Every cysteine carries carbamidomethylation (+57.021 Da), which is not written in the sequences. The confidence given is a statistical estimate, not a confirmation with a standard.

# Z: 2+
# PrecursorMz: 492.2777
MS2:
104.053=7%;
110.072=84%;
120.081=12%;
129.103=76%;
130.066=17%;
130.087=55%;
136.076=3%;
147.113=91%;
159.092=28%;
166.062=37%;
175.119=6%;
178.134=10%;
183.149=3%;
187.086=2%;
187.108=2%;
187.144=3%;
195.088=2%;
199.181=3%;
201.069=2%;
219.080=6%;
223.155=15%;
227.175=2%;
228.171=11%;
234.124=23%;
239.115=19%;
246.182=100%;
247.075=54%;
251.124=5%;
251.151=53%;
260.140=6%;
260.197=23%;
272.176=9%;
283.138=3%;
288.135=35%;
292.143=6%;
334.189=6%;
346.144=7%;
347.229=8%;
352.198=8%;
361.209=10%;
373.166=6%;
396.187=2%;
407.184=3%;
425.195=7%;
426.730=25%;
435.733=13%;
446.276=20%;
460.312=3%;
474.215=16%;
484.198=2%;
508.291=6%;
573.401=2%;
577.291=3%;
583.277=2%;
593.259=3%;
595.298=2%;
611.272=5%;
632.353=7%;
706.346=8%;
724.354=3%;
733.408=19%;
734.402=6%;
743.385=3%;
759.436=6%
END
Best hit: IHTWWLK
Confidence in the match: 99%
Modified residues: none | Chemical formula: C50H70N12O9 | Theoretical neutral mass: 982.5389 Da | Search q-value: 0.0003 | Protein's organism: Neurospora crassa
Peak assignments: 147.113 y1 | 110.072 imm(H) | 129.103 y1-H2O | 130.087 y1-NH3 | 251.151 b2 | 288.135 internal TW | 159.092 imm(W) | 426.730 y6-H2O++ | 260.197 y2 | 446.276 y3 | 733.408 y5 | 239.115 internal HT | 474.215 internal TWW | 223.155 a2 | 435.733 y6++ | 706.346 b5-H2O | 352.198 b3 | 632.353 y4 | 425.195 internal HTW | 260.140 internal TW-CO | 373.166 internal WW | 334.189 b3-H2O | 611.272 internal HTWW | 724.354 b5 | 407.184 internal HTW-H2O

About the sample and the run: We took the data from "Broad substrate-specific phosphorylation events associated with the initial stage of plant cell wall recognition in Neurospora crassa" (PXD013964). Species of origin: Neurospora crassa. The sample: strain: FGSC 2489; genotype: wild type; medium: Vogel's salts, pre-grown on 2% sucrose; treatment: cellobiose; dose: 0.5%; time: 2 minute. The proteins underwent trypsin digestion. Instrument used: Q Exactive.